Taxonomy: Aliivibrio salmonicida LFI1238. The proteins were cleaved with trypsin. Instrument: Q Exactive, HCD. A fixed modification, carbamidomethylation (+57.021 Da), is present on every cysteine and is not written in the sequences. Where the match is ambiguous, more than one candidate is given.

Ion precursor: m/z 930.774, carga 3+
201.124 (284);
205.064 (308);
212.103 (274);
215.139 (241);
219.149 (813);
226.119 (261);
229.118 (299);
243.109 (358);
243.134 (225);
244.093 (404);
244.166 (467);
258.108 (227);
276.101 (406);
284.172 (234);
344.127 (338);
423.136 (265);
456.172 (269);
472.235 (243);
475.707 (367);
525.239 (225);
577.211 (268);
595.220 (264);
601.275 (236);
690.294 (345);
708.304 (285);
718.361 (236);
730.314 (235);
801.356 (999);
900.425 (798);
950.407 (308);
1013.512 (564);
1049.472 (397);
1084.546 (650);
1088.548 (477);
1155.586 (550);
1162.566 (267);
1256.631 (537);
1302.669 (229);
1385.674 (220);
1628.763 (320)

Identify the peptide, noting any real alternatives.
1) M(+15.99)GAM(+15.99)ATINQVIDQETAALVAEEMGHK: 99%

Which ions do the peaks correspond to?
284.172 (y2) | 472.235 (y4) | 601.275 (y5) | 730.314 (y6) | 801.356 (y7) | 900.425 (y8) | 1013.512 (y9) | 1084.546 (y10) | 1155.586 (y11) | 1256.631 (y12) | 1385.674 (y13) | 1628.763 (y15) | 205.064 (b2) | 276.101 (b3) | 423.136 (b4) | 595.220 (b6) | 708.304 (b7) | 950.407 (b9) | 1049.472 (b10) | 1162.566 (b11) | 212.103 (b3-CH4SO) | 577.211 (b6-H2O) | 690.294 (b7-H2O) | 201.124 (internal ID-CO) | 215.139 (internal TI) | 229.118 (internal ID) | 243.109 (internal NQ) | 244.093 (internal DQ) | 258.108 (internal QE)

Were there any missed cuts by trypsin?
It has none.

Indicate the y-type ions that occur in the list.
y2, y4, y5, y6, y7, y8, y9, y10, y11, y12, y13 and y15.